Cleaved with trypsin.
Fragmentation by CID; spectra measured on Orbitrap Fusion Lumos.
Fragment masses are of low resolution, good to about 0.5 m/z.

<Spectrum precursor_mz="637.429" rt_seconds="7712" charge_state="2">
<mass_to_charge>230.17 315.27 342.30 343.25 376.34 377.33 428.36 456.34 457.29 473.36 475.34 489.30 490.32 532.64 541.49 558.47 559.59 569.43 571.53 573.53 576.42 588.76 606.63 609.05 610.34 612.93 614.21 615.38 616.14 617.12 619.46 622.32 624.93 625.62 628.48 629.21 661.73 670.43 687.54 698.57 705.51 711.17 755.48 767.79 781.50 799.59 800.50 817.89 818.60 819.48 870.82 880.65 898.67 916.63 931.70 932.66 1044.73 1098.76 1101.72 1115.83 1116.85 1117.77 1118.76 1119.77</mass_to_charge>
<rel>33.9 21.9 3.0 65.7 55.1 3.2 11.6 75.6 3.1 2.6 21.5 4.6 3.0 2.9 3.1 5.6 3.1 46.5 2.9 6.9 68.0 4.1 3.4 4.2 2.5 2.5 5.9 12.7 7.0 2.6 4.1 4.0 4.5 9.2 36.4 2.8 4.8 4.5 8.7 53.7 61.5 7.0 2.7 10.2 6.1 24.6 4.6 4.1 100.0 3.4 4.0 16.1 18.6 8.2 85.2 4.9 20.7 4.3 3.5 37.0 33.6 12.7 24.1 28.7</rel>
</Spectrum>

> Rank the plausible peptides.
(+229.16)-LILETVK(+229.16)
Confidence in the match: almost certain

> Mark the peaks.
818.60 y5, 931.70 y6, 456.34 b2, 576.42 y3, 343.25 b1, 705.51 y4, 376.34 y1, 698.57 b4, 569.43 b3, 628.48 p-H2O 2+, 799.59 b5, 315.27 a1, 475.34 y2, 898.67 b6, 880.65 b6-H2O, 428.36 a2, 687.54 y4-H2O, 781.50 b5-H2O, 558.47 y3-H2O, 932.66 y6 13C, 819.48 y5 13C, 377.33 y1 13C, 541.49 a3, 457.29 b2 13C

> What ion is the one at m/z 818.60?
What appears at m/z 818.60 is y5, namely the last 5 residues (LETVK), charge 1+.

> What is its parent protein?
Ankyrin repeat domain-containing protein 11 (ANKRD11, Q6UB99), residues 876 to 882.